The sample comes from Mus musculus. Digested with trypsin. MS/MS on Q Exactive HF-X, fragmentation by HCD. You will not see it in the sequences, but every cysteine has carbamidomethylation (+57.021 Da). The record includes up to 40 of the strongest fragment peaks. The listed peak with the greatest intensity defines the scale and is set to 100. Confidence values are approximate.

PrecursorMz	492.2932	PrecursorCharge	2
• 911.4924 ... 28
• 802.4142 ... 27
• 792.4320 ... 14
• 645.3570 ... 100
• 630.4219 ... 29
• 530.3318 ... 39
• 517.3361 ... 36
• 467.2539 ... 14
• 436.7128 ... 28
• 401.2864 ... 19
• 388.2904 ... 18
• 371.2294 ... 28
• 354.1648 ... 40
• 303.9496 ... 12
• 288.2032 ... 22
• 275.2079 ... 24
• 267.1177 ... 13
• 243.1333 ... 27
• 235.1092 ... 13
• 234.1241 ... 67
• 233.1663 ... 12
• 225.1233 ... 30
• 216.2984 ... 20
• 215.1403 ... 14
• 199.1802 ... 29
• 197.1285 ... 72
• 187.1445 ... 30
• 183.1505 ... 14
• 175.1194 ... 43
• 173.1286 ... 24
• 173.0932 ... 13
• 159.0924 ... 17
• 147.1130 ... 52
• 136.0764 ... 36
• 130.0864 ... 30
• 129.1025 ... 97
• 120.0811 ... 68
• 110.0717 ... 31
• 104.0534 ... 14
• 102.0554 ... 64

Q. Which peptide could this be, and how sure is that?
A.
1) [-17.0265]-QLELEIKK (0.99)

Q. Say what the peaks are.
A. 102.0554 is Imm-E; 129.1025 is y1-18; 130.0864 is y1-17; 147.1130 is y1; 197.1285 is a2; 225.1233 is b2; 275.2079 is y2; 354.1648 is b3; 371.2294 is y6-18^2; 388.2904 is y3; 467.2539 is b4; 517.3361 is y4; 630.4219 is y5

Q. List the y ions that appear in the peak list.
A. y1, y2, y3, y4 and y5.